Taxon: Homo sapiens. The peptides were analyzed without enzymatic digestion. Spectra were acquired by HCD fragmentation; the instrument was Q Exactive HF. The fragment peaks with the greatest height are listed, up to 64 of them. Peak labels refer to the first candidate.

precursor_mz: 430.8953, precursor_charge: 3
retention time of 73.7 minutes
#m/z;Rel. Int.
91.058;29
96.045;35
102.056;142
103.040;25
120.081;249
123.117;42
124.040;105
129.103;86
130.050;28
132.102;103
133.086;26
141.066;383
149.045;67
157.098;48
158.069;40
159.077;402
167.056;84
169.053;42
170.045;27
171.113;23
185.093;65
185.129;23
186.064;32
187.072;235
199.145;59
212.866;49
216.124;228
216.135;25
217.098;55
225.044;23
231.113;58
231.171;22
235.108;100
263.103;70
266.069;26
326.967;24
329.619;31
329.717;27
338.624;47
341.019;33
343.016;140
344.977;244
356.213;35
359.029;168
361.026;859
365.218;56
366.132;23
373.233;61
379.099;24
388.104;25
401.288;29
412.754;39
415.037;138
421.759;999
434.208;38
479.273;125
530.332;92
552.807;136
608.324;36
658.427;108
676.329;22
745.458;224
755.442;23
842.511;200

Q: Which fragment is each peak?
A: 132.10 = y1, 401.29 = y3, 530.33 = y4, 658.43 = y5, 329.72 = y5(2+), 745.46 = y6, 373.23 = y6(2+), 842.51 = y7, 421.76 = y7(2+), 479.27 = y8(2+), 552.81 = y9(2+), 187.07 = b2, 412.75 = y7-H2O(2+), 608.32 = y10-H2O(2+), 159.08 = a2, 157.10 = int PS-CO, 185.09 = int PS, 216.14 = int SK, 235.11 = int FD-CO, 263.10 = int FD, 102.06 = immonium E, 120.08 = immonium F

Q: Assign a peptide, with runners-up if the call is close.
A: GEFDPSKERLL (99%)